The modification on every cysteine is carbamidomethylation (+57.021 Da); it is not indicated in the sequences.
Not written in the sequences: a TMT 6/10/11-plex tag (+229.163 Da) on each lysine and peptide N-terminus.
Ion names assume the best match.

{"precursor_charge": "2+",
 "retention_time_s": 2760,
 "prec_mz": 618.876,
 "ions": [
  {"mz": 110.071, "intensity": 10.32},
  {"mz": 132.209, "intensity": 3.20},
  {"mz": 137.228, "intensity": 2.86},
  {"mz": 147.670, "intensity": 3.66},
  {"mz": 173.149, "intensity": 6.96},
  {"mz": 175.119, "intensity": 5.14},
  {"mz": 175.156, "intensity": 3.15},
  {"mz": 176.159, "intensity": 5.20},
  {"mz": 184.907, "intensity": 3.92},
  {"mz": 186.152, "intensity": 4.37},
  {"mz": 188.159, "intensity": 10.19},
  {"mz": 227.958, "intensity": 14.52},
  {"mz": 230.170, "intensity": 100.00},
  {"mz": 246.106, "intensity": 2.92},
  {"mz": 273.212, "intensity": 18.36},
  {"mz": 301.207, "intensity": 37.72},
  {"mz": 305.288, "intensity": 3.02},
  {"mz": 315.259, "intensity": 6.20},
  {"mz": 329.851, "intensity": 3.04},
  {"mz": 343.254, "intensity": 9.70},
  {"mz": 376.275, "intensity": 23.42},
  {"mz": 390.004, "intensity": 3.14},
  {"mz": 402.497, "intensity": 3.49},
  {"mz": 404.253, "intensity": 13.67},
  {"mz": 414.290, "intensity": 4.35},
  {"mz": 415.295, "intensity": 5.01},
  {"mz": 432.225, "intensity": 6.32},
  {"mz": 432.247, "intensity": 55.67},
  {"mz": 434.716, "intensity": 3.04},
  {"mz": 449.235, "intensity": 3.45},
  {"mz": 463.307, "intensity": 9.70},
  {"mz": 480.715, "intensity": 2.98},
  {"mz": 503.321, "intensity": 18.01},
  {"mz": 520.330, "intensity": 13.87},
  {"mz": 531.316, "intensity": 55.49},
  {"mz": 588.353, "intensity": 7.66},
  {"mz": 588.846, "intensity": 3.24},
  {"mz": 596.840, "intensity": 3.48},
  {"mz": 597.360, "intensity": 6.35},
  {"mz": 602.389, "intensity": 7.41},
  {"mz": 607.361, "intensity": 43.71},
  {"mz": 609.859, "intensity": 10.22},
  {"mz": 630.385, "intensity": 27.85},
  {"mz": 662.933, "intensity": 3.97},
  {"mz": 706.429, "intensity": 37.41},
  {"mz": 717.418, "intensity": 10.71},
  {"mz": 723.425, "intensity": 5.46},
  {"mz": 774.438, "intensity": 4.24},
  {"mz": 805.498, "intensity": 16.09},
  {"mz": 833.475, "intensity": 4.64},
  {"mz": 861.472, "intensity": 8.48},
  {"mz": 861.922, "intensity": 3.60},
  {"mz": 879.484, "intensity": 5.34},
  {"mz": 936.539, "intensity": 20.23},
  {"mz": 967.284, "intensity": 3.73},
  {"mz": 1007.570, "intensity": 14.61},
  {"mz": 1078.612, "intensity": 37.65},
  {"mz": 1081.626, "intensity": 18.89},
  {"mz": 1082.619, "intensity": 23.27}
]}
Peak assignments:
376.275,y1 +K
463.307,y2 +S
520.330,y3 +G
607.361,y4 +S
706.429,y5 +V
805.498,y6 +V
936.539,y7 +M
301.207,b1 +A
432.247,b2 +M
531.316,b3 +V
630.385,b4 +V
717.418,b5 +S
774.438,b6 +G
861.472,b7 +S
273.212,a1
404.253,a2
503.321,a3
602.389,a4
833.475,a7
230.170,cleaved tag
Best match: AMVVSGSK (firm, 99%)
Mods: only the fixed ones; Formula: C48[13C]8H99N11[15N]2O15S; Monoisotopic mass: 1235.7313 Da; Matched intensity: 65%; Bond coverage: 7 of 7; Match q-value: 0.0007; Neutral mass: 1235.737 Da

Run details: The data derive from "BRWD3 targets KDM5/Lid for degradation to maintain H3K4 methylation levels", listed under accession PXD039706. The biological material was derived from Drosophila melanogaster. Conditions of this sample: material: embryos; time: 18-24 h after egg laying; extract: anti-HA immunoprecipitation; mixed conditions: BRWD3-HA IP and Oregon-R control IP, 3 replicates each. Proteolytic enzyme: trypsin. Acquisition details: instrument Orbitrap Fusion, fragmentation HCD.